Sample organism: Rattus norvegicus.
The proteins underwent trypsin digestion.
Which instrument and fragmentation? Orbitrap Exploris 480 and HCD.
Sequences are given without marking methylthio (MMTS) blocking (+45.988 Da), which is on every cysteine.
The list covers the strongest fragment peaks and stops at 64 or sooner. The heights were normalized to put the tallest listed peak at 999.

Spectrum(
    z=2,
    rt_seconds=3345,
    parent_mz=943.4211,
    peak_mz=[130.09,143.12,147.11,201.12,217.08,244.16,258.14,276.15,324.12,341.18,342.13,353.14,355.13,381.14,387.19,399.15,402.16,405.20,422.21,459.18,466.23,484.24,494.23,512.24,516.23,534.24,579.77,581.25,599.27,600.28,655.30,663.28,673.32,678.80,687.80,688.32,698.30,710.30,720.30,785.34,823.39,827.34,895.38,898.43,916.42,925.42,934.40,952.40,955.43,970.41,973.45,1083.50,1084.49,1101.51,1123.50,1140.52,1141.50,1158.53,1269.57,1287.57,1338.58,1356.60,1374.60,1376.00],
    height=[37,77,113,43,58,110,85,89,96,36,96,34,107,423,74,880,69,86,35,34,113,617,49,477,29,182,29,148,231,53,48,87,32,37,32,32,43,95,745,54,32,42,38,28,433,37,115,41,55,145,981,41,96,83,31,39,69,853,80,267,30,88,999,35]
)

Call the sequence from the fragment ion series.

The precursor at m/z 943.4211, charge 2+, has a neutral mass of 1884.828 Da.

y ladder as read from the C-terminus, with water plus a proton (19.018) as the base:
y1 147.11: +128.09 = K
y2 276.15: +129.04 = E
y3 405.20: +129.05 = E
y4 534.24: +129.04 = E
y5 663.28: +129.04 = E
y6 720.30: +57.02 = G
y8 916.42: +196.12 = a gap, perhaps P + V
y9 973.45: +57.03 = G
y10 1101.51: +128.06 = Q
y11 1158.53: +57.02 = G
y12 1287.57: +129.04 = E
y13 1374.60: +87.03 = S
From the last y ion to the intact peptide (MH+): 511.23 = a gap, not read here

From the N-terminus, the b series, with one proton (1.007) as its origin:
b(n) 342.13: +341.12 = a gap, not read here
b(n) 399.15: +57.02 = G
b(n) 512.24: +113.09 = L/I
b(n) 599.27: +87.03 = S
b(n) 785.34: +186.07 = a gap, perhaps W, or A + D, or E + G
b(n) 970.41: +185.07 = a gap, perhaps A + N, or G + Q

Reading, N- to C-terminus: {341.12}GLSEGQG{196.12}GEEEEK (unresolved stretches are given as masses). Leu and Ile weigh the same, so both are written L.

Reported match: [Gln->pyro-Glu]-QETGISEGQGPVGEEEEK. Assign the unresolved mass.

The gap of 341.12 is [Gln->pyro-Glu]-QET, calculated 341.122.
The gap of 196.12 is PV, calculated 196.121.
The peptide's calculated mass is 1884.822 Da.

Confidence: 0.99
Fragment annotation:
mz,ion
147.11,y1
276.15,y2
405.20,y3
534.24,y4
663.28,y5
720.30,y6
916.42,y8
973.45,y9
1101.51,y10
1158.53,y11
579.77,y11(2+)
1287.57,y12
1374.60,y13
687.80,y13(2+)
823.39,y16(2+)
342.13,b3
399.15,b4
512.24,b5
599.27,b6
785.34,b8
970.41,b10
130.09,y1-17
258.14,y2-18
387.19,y3-18
516.23,y4-18
955.43,y9-18
1083.50,y10-18
1140.52,y11-18
1141.50,y11-17
1356.60,y13-18
678.80,y13-18(2+)
324.12,b3-18
381.14,b4-18
494.23,b5-18
581.25,b6-18
710.30,b7-18
895.38,b9-18
952.40,b10-18
484.24,a5
934.40,precursor-18(2+)
201.12,internal IS
217.08,internal SE
402.16,internal SEGQ